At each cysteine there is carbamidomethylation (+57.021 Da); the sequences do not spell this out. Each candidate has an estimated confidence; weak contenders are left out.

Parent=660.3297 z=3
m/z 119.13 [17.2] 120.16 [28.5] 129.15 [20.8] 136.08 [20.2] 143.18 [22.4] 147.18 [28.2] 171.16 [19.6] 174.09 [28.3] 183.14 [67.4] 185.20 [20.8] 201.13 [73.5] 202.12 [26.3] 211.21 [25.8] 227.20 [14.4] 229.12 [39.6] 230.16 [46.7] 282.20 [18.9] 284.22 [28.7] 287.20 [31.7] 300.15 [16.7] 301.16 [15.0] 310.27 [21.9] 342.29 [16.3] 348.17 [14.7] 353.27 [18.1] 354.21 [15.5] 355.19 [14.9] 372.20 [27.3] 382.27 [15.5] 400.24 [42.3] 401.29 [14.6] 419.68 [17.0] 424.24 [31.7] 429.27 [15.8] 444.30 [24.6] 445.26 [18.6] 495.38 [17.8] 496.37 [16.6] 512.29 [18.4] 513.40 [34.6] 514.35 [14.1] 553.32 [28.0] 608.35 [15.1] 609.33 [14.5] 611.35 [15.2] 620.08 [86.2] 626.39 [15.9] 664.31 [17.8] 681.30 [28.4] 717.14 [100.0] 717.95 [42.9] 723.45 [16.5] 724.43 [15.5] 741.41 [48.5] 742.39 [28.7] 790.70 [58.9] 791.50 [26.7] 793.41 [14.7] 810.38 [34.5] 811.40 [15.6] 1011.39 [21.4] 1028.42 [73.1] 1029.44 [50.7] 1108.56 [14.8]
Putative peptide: TQGLLLDPIW(diox)EQENYK - probable, 90%
Elemental formula: C89H135N21O30 | Calculated mass: 1977.9684 Da | Mass error: -0.6 ppm | Matched intensity: 51% | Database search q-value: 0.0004 | Taxon: Salmonella phage | Neutral mass: 1977.967 Da | Stretches of unproven order: T1-Q2
Peak assignments: {"y1": 147.18, "y2": 310.27, "y3": 424.24, "y4": 553.32, "y5": 681.30, "y6": 810.38, "y7": 1028.42, "y9^2": 620.08, "y12^2": 790.70, "b2": 230.16, "b3": 287.20, "b4": 400.24, "b5": 513.40, "b6": 626.39, "b7": 741.41, "b8^2": 419.68, "y1-H2O": 129.15, "y5-NH3": 664.31, "y7-NH3": 1011.39, "b4-H2O": 382.27, "b5-H2O": 495.38, "b6-H2O": 608.35, "b7-H2O": 723.45, "a4": 372.20, "immonium Y": 136.08, "b4+i": 401.29, "b5+i": 514.35, "b7+i": 742.39, "y6+i": 811.40, "y7+i": 1029.44}

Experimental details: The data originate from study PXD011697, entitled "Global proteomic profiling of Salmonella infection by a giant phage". Organism of origin: Salmonella phage SPN3US. Conditions of this sample: material: cells; medium: M9CA medium with glucose. Digest: trypsin. Spectrometer: Orbitrap Fusion Lumos. Fragment masses are of low resolution, good to about 0.5 m/z.